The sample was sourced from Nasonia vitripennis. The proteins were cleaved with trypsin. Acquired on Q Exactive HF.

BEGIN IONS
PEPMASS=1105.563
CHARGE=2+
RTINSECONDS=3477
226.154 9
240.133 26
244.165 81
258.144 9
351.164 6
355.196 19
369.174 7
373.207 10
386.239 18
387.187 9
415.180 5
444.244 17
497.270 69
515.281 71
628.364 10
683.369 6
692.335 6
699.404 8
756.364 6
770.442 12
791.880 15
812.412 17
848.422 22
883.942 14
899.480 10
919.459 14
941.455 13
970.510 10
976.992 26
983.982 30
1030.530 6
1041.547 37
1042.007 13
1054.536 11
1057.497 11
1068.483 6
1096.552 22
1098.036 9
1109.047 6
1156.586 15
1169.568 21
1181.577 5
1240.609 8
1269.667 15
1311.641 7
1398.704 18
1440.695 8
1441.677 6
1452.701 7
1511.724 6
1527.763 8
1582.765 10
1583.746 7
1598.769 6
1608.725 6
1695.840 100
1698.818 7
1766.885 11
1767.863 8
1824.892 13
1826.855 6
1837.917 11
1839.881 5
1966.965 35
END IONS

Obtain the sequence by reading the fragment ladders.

Charge 2+ and m/z 1105.563 put the neutral mass of the precursor at 2209.111 Da.

y ions read from the C-terminal end; the starting point is water plus a proton (19.018):
y2 244.165: +225.147 = possibly K + P
y3 373.207: +129.042 = E
y4 444.244: +71.037 = A
y6 628.364: +184.120 = possibly A + L/I
y7 699.404: +71.040 = A
y8 770.442: +71.038 = A
y9 899.480: +129.038 = E
y10 970.510: +71.030 = A
y11 1041.547: +71.037 = A
y12 1156.586: +115.039 = D
y13 1269.667: +113.081 = L/I
y14 1398.704: +129.037 = E
y15 1527.763: +129.059 = E
y 1824.892: +297.129 = unidentified residues
MH+ minus the last y ion: 385.23 = unidentified residues

In the b series, reading runs from the N-terminus and begins at a proton (1.007):
b2 258.144: +257.137 = possibly E + K, or R + T
b3 386.239: +128.095 = K
b4 515.281: +129.042 = E
b6 683.369: +168.088 = possibly A + P
b7 812.412: +129.043 = E
b8 941.455: +129.043 = E
b9 1054.536: +113.081 = L/I
b10 1169.568: +115.032 = D
b11 1240.609: +71.041 = A
b12 1311.641: +71.032 = A
b13 1440.695: +129.054 = E
b14 1511.724: +71.029 = A
b15 1582.765: +71.041 = A
b16 1695.840: +113.075 = L/I
b17 1766.885: +71.045 = A
b18 1837.917: +71.032 = A
b19 1966.965: +129.048 = E
Last b ion to MH+ minus water: 225.14 = possibly K + P

These steps get as far as (257.137 Da)KE(168.088 Da)EELDAAEAALAAE(225.147 Da), leaving the gaps open. Read L as L or I.

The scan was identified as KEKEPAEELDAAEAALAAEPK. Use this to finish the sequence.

257.137: KE, 257.138 by calculation
168.088: PA, 168.090 by calculation
225.147: PK, 225.148 by calculation
Whole peptide: calculated 2209.111 Da, measured 2209.111.

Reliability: almost certain, 99%
Peak assignments: 226.154: y2-H2O | 240.133: b2-H2O | 244.165: y2 | 258.144: b2 | 355.196: y3-H2O | 369.174: int(AAEP) | 373.207: y3 | 386.239: b3 | 387.187: int(EKE) | 444.244: y4 | 497.270: b4-H2O | 515.281: b4 | 628.364: y6 | 683.369: b6 | 699.404: y7 | 756.364: b14^2 | 770.442: y8 | 791.880: b15^2 | 812.412: b7 | 848.422: b16^2 | 883.942: b17^2 | 899.480: y9 | 919.459: b18^2 | 941.455: b8 | 970.510: y10 | 976.992: y19^2 | 983.982: b19^2 | 1041.547: y11 | 1054.536: b9 | 1096.552: p-H2O^2 | 1156.586: y12 | 1169.568: b10 | 1240.609: b11 | 1269.667: y13 | 1311.641: b12 | 1398.704: y14 | 1440.695: b13 | 1511.724: b14 | 1527.763: y15 | 1582.765: b15 | 1695.840: b16 | 1766.885: b17 | 1824.892: y18 | 1837.917: b18 | 1966.965: b19